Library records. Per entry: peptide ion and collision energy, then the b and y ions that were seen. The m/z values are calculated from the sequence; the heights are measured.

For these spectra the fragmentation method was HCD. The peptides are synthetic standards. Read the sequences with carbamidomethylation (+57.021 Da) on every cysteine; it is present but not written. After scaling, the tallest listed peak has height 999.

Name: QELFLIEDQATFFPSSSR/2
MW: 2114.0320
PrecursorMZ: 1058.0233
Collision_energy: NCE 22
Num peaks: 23
175.119 69 y1
258.108 147 b2
371.193 144 b3
518.261 62 b4
533.268 999 y5
631.345 236 b5
680.336 656 y6
744.429 182 b6
827.405 156 y7
873.472 74 b7
928.452 361 y8
929.473 260 y16++
988.499 68 b8
999.489 193 y9
1127.548 171 y10
1187.594 74 b10
1242.575 199 y11
1288.642 55 b11
1371.618 500 y12
1435.710 152 b12
1484.702 358 y13
1582.779 218 b13
1597.786 224 y14

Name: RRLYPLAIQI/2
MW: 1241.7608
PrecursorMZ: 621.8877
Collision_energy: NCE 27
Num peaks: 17
132.102 25 y1
260.160 159 y2
313.210 24 b2
343.708 22 b5++
373.245 39 y3
400.250 82 b6++
426.294 27 b3
435.769 215 b7++
492.311 391 b8++
556.340 999 b9++
589.357 75 b4
654.419 72 y6
799.494 24 b6
817.482 30 y7
870.531 106 b7
983.615 233 b8
1086.667 19 y9

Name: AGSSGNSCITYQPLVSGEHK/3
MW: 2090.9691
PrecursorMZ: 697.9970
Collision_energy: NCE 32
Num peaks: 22
129.066 118 b2
147.113 121 y1
207.111 31 y3++
216.098 75 b3
284.172 202 y2
303.130 19 b4
385.214 23 y7++
433.740 245 y8++
470.236 84 y4
474.194 28 b6
557.268 326 y5
561.226 20 b7
656.336 331 y6
721.257 36 b8
769.420 134 y7
834.341 51 b9
866.473 999 y8
935.389 80 b10
994.532 35 y9
1157.595 63 y10
1226.511 30 b12
1258.643 77 y11

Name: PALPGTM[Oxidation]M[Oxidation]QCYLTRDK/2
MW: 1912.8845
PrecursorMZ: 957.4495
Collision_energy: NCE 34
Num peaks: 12
147.113 63 y1
169.097 999 b2
282.181 193 b3
418.241 105 y3
519.289 105 y4
632.373 82 y5
795.436 106 y6
816.863 324 y13++
873.405 61 y14++
955.467 136 y7
1083.525 146 y8
1632.718 89 y13

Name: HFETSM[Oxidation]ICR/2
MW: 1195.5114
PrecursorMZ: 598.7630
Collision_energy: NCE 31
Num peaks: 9
175.119 198 y1
285.135 999 b2
414.177 132 b3
515.225 61 b4
682.301 112 y5
749.292 36 b6
783.349 281 y6
912.391 706 y7
1059.460 667 y8

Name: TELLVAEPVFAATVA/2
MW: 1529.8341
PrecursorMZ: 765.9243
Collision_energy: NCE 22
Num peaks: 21
189.123 381 y2
231.098 307 b2
290.171 115 y3
344.182 688 b3
361.208 67 y4
432.245 54 y5
457.266 875 b4
556.334 999 b5
579.314 75 y6
627.371 490 b6
756.414 702 b7
775.435 466 y8
904.477 91 y9
952.535 103 b9
975.515 80 y10
1074.583 49 y11
1099.603 146 b10
1170.641 144 b11
1187.667 23 y12
1241.678 128 b12
1342.725 162 b13

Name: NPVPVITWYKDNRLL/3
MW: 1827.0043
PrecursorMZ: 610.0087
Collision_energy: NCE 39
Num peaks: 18
132.102 500 y1
212.103 196 b2
245.186 197 y2
311.171 240 b3
401.287 43 y3
461.261 74 y7++
515.330 999 y4
554.301 45 y8++
604.825 84 y9++
630.357 601 y5
661.367 138 y10++
710.901 48 y11++
758.452 200 y6
759.427 190 y12++
921.515 294 y7
1107.595 177 y8
1208.642 163 y9
1321.726 46 y10

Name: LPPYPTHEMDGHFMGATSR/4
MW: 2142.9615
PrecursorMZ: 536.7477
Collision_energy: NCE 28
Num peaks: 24
175.119 80 y1
211.144 335 b2
363.199 58 y3
385.187 29 y7++
434.236 29 y4
482.227 198 y9++
491.257 422 y5
492.543 94 y13+++
526.226 28 y14+++
539.740 35 y10++
558.577 647 y15+++
605.261 128 y11++
612.931 247 y16+++
622.298 380 y6
645.282 949 y17+++
657.291 22 b18+++
669.782 115 y12++
677.633 296 y18+++
738.311 182 y13++
769.366 219 y7
788.835 116 y14++
837.362 999 y15++
918.893 30 y16++
963.447 23 y9

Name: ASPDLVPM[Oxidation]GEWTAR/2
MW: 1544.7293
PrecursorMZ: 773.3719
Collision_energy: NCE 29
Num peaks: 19
159.076 8 b2
175.119 21 y1
246.156 5 y2
347.204 5 y3
371.156 32 b4
482.221 115 y8++
484.240 136 b5
531.755 15 y9++
533.283 23 y4
583.309 85 b6
662.326 7 y5
694.337 83 y12++
719.347 30 y6
866.383 20 y7
963.435 999 y8
1062.504 117 y9
1175.588 28 y10
1290.615 21 y11
1387.667 16 y12

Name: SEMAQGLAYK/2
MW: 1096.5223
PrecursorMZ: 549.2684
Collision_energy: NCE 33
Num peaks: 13
147.113 190 y1
217.082 999 b2
310.176 183 y2
340.192 24 y6++
348.122 158 b3
375.711 12 y7++
381.213 218 y3
419.159 37 b4
494.297 45 y4
551.319 352 y5
679.377 245 y6
750.414 583 y7
881.455 519 y8

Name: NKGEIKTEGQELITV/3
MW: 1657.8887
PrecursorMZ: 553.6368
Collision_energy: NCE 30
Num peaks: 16
118.086 336 y1
219.134 999 y2
243.145 145 b2
429.209 129 b4
479.254 69 b9++
542.293 310 b5
543.283 139 b10++
607.804 642 b11++
664.346 780 b12++
670.388 69 b6
720.888 186 b13++
771.412 67 b14++
900.479 61 b8
957.500 44 b9
989.515 42 y9
1085.559 90 b10

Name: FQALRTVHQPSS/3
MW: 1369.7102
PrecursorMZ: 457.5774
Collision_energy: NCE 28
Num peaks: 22
106.050 117 y1
193.082 119 y2
276.134 309 b2
290.135 775 y3
308.682 6 b5++
347.171 32 b3
408.740 9 b7++
418.193 64 y4
456.238 15 y8++
460.255 36 b4
477.269 241 b8++
512.780 72 y9++
541.299 494 b9++
548.299 999 y10++
555.252 31 y5
589.825 32 b10++
612.328 408 y11++
633.341 77 b11++
717.404 10 b6
816.473 79 b7
953.532 99 b8
1081.590 8 b9